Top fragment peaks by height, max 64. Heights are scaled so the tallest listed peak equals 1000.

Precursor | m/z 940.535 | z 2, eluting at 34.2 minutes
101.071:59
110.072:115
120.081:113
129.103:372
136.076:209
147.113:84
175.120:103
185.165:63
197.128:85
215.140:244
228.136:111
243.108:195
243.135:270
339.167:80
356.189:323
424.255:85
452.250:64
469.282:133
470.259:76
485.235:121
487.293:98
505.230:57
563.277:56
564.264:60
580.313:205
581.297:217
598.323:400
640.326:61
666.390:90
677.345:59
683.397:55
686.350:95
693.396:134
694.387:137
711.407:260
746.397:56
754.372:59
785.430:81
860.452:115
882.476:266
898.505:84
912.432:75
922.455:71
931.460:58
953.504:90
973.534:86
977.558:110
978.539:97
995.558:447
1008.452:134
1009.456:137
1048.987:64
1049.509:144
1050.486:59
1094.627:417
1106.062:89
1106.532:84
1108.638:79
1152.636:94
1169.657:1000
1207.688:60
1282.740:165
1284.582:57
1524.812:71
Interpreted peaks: [(860.452, "y8"), (973.534, "y9"), (1169.657, "y11"), (1282.740, "y12"), (243.135, "b2"), (470.259, "b4"), (598.323, "b5"), (711.407, "b6"), (1152.636, "y11-17"), (452.250, "b4-18"), (580.313, "b5-18"), (581.297, "b5-17"), (693.396, "b6-18"), (694.387, "b6-17"), (215.140, "a2"), (424.255, "internal PVIN"), (469.282, "internal IINQ"), (101.071, "Imm-Q")]
Proposed sequence: EIINQLPVINSENKLVG - 0.99
Mods: none | Monoisotopic mass: 1879.0415 Da | Explained intensity: 41% | Backbone bonds with an ion: 6 of 16 | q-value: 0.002 | Observed mass: 1879.055 Da

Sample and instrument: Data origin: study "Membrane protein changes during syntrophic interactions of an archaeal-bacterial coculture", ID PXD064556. The study covers Nitratidesulfovibrio vulgaris str. Hildenborough and Methanococcus maripaludis S2. Recorded for this sample: material: whole cells; medium: CCMA medium, anaerobic, 37 °C; time: stationary phase. Enzyme used for proteolysis: trypsin. These are HCD spectra acquired on Orbitrap Exploris 480.